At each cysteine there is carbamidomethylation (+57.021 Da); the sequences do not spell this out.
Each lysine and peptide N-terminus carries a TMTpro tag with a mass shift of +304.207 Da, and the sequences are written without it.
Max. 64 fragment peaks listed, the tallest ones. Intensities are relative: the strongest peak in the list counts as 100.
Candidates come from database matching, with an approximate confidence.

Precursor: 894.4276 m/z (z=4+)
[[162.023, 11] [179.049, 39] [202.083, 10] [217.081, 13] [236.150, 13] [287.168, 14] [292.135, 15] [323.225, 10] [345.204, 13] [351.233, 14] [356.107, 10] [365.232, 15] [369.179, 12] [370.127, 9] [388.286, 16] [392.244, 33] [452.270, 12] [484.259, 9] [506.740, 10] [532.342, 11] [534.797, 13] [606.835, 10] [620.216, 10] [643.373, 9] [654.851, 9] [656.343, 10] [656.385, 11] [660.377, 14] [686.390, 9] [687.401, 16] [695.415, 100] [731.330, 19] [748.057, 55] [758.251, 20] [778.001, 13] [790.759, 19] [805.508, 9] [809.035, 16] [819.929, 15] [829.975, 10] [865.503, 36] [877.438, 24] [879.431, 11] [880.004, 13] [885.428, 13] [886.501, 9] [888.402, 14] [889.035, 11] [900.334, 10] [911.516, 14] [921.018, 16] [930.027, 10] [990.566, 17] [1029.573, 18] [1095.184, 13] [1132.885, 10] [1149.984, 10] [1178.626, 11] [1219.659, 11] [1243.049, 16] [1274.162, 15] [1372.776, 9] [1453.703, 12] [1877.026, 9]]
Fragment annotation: [(179.049, "y1 +C"), (292.135, "y2 +L"), (900.334, "y8"), (392.244, "b1 +S"), (886.501, "b6"), (695.415, "b8++ +AK"), (829.975, "b11++ +PDG"), (930.027, "b13++ +VT"), (643.373, "b4-H2O"), (921.018, "b13-H2O++"), (532.342, "a3"), (202.083, "internal SGG"), (369.179, "internal PDGV")]
Best match: SPATPQAKPDGVTATAADEEEDEYSGGLC, probability 0.90
Mods: only the fixed ones; Chemical formula: C138[13C]14H238N34[15N]4O58S; Precursor error: -2.8 ppm; Taxon: Homo sapiens; Precursor neutral mass: 3573.681 Da; Stretches of unproven order: P2-Q6, A7-K8, P9-G11, V12-T13, A14-E21, D22-G27

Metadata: Taxonomy: Homo sapiens. Sample details: run type: fraction series; material: spinal cord tissue; extract: high-pH reversed-phase peptide fraction; fraction: 49. Digestion of the proteins employed trypsin. Fragmentation: HCD; instrument: Orbitrap Astral.